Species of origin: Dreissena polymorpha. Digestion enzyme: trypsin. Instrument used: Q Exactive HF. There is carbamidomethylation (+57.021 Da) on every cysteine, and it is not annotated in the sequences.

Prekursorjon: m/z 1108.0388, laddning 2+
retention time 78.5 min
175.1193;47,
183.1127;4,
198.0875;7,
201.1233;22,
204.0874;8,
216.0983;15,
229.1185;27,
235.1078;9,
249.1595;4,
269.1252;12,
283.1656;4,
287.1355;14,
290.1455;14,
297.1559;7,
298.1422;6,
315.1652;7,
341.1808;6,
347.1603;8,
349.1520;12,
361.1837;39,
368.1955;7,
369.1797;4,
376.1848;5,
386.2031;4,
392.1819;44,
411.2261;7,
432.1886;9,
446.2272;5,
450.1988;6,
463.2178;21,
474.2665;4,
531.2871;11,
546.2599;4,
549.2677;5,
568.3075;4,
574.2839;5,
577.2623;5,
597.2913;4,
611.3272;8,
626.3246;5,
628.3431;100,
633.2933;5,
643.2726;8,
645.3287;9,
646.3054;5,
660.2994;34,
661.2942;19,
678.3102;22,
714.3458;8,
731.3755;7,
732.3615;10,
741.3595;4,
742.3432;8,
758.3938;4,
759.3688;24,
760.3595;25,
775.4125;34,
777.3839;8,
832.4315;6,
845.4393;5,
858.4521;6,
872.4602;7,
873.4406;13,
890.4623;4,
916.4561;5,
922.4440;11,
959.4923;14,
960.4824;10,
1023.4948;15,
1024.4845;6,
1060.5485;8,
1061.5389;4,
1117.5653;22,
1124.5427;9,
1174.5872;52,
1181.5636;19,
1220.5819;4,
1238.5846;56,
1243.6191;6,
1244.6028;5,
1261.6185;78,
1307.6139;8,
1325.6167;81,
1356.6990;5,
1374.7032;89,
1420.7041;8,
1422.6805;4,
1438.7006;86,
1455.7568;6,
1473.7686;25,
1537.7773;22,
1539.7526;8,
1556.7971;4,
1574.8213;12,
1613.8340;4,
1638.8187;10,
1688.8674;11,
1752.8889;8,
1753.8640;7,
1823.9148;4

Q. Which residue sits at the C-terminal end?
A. Residue: arginine (R).

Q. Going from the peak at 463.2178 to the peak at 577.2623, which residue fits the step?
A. The match is asparagine (N): gap 114.0445, residue mass 114.0429.

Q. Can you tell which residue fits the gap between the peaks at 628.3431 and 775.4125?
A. A gap of 147.0694 fits phenylalanine (F), residue mass 147.0684.

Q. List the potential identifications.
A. DLYANTVLSGGTTM(+15.99)FPGIADR
Certainty: very strong

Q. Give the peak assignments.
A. 175.1193 y1; 198.0875 int. NT-H2O; 201.1233 a2; 216.0983 int. NT; 229.1185 b2; 235.1078 int. YA; 269.1252 int. ANT-H2O; 287.1355 int. ANT; 290.1455 y2; 297.1559 int. NTV-H2O; 315.1652 int. NTV; 349.1520 int. YAN; 361.1837 y3; 386.2031 int. ANTV; 392.1819 b3; 450.1988 int. YANT; 463.2178 b4; 474.2665 y4; 531.2871 y5; 549.2677 a5; 577.2623 b5; 628.3431 y6; 660.2994 b6-H2O; 678.3102 b6; 759.3688 b7-H2O; 760.3595 b7-NH3; 775.4125 y7; 777.3839 b7; 858.4521 y8-CH4SO; 872.4602 b8-H2O; 873.4406 b8-NH3; 890.4623 b8; 922.4440 y8; 959.4923 b9-H2O; 1023.4948 y9; 1060.5485 y10-CH4SO; 1117.5653 y11-CH4SO; 1124.5427 y10; 1174.5872 y12-CH4SO; 1181.5636 y11; 1220.5819 y12-H2O; 1238.5846 y12; 1261.6185 y13-CH4SO; 1307.6139 y13-H2O; 1325.6167 y13; 1374.7032 y14-CH4SO; 1438.7006 y14; 1473.7686 y15-CH4SO; 1537.7773 y15; 1574.8213 y16-CH4SO; 1638.8187 y16; 1688.8674 y17-CH4SO

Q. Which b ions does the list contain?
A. b2, b3, b4, b5, b6, b7 and b8.

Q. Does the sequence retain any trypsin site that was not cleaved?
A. No missed cleavages.